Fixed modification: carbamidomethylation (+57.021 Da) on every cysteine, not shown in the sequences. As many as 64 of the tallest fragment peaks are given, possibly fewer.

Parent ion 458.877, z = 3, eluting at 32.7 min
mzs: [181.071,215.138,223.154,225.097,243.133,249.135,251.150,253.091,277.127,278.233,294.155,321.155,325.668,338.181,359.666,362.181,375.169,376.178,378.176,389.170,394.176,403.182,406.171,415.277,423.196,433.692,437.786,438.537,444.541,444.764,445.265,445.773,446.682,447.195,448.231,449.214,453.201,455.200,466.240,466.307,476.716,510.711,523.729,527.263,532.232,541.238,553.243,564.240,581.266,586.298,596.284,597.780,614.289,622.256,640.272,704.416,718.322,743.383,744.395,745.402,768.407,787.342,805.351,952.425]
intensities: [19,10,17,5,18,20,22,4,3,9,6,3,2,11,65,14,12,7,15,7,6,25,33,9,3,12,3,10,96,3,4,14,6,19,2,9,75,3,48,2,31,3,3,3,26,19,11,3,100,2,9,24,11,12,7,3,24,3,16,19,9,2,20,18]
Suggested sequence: (carb)-HLEFSHDQYR, probability 99%
Mods: carbamylation on the N-terminus
Calculated monoisotopic mass: 1373.6113 Da
Matched intensity: 56%
From protein: N-acetylneuraminate-9-phosphate synthase (NANS, Q9NR45)
Species: Homo sapiens
Neutral mass: 1373.609 Da
Residues whose order the peaks leave open: Y9-R10
Fragment ions: b1+ = 181.071, internal-LE-CO = 215.138, internal-SH = 225.097, internal-LE = 243.133, internal-HD = 253.091, b2+ = 294.155, y2-NH3+ = 321.155, y2+ = 338.181, y5++ = 359.666, y6-H2O++ = 394.176, y6++ = 403.182, b3+ = 423.196, y3-H2O+ = 448.231, y3-NH3+ = 449.214, parent-NH3+++ = 453.201, y3+ = 466.240, y7++ = 476.716, b8-NH3++ = 510.711, y8-H2O++ = 532.232, y8++ = 541.238, y4-NH3+ = 564.240, y4+ = 581.266, y9++ = 597.780, y5+ = 718.322, y6-H2O+ = 787.342, y6+ = 805.351, y7+ = 952.425

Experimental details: Sampled organism(s): Homo sapiens. Experimental condition: strain: BT-474; material: cultured breast cancer cells; extract: full proteome, hydrophilic strong anion exchange fractionation; fraction: 18. Digestion was done with trypsin. Note that fragmentation was by HCD.